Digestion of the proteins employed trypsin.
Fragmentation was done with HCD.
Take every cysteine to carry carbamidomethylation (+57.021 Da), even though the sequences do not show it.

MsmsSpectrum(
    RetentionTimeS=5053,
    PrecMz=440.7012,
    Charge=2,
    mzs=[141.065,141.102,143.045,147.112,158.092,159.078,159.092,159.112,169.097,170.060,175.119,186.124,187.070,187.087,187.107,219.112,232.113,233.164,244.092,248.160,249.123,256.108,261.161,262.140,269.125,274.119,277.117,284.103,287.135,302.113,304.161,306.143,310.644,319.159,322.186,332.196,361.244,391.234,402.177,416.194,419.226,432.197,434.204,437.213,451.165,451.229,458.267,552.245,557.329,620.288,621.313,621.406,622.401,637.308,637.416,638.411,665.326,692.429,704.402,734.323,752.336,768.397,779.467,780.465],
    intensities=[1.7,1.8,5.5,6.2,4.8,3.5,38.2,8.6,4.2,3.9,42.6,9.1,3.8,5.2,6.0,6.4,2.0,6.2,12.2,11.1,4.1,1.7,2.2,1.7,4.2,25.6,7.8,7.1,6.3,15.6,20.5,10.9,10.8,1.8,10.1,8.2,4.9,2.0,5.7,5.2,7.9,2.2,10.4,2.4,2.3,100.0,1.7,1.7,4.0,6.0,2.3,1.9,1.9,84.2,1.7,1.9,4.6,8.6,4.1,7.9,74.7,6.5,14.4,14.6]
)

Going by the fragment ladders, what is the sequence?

The neutral mass is 879.388 Da for the 2+ precursor at m/z 440.7012.

y-ion series, C-terminus onward, starting at 19.018 (water plus a proton):
y1 175.119: +156.101 = R
y2 304.161: +129.042 = E
y3 451.229: +147.068 = F
y4 637.308: +186.079 = W
y5 752.336: +115.028 = D
From: last y ion; to: whole peptide (MH+); difference: 128.06 = maybe Q, or A + G; order not shown

Partial sequence: [gap 128.06]DWFER.

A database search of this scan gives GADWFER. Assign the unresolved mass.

128.06: GA, 128.059 by calculation
Its calculated mass is 879.388 Da, and the precursor gives 879.388.

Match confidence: 99%
Fragment matches: 158.09 [y1-NH3], 159.08 [AD-CO internal], 159.09 [imm(W)], 175.12 [y1], 187.07 [AD internal], 244.09 [b3], 249.12 [FE-CO internal], 274.12 [DW-CO internal], 277.12 [FE internal], 287.14 [y2-NH3], 302.11 [DW internal], 304.16 [y2], 310.64 [y4-NH3²⁺], 319.16 [y4²⁺], 434.20 [y3-NH3], 451.23 [y3], 620.29 [y4-NH3], 637.31 [y4], 734.32 [y5-H2O], 752.34 [y5]